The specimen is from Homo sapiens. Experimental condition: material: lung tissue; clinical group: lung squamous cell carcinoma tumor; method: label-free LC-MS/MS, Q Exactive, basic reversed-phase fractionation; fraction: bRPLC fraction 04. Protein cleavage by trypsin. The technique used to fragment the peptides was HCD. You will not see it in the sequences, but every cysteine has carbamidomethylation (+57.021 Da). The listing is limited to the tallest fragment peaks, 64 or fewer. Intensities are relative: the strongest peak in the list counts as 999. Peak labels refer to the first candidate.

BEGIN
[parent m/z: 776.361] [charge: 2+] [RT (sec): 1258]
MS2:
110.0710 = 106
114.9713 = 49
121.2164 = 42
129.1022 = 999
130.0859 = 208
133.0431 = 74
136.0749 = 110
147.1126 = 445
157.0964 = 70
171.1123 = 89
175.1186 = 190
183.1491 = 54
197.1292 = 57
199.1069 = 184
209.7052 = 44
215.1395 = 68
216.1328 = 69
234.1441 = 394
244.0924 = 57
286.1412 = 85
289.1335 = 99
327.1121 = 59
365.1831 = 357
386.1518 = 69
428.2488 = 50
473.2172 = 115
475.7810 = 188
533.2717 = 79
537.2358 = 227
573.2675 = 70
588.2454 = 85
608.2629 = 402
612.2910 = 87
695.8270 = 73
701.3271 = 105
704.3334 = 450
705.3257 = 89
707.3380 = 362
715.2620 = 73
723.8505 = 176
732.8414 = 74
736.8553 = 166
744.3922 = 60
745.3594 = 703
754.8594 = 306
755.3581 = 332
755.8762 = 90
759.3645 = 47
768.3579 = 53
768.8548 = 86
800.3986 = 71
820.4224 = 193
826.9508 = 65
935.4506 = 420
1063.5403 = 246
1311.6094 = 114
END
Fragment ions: 147.1126 (y1 +K); 234.1441 (y2 +S); 365.1831 (y3 +M); 537.2358 (y5 +GD); 608.2629 (y6 +A); 707.3380 (y7 +V); 820.4224 (y8 +I); 935.4506 (y9 +D); 1063.5403 (y10 +K); 612.2910 (y11^2 +C); 704.3334 (y13^2 +PS); 129.1022 (y1-H2O); 130.0859 (y1-NH3); 216.1328 (y2-H2O); 695.8270 (y13-NH3^2); 171.1123 (int(VA)); 244.0924 (int(AGD)); 289.1335 (int(CK)); 473.2172 (int(PSCK)); 588.2454 (int(PSCKD)); 701.3271 (int(PSCKDI)); 133.0431 (imm C(cam))
Rank 1: [+43.0058]-TPSCKDIVAGDMSK
Posterior probability: 99%
Calculated monoisotopic mass: 1550.7069 Da; Share of listed intensity explained: 58%; Protein match: Lymphocyte-specific protein 1 (LSP1, P33241); Order not shown by the fragments: P2-S3, G10-D11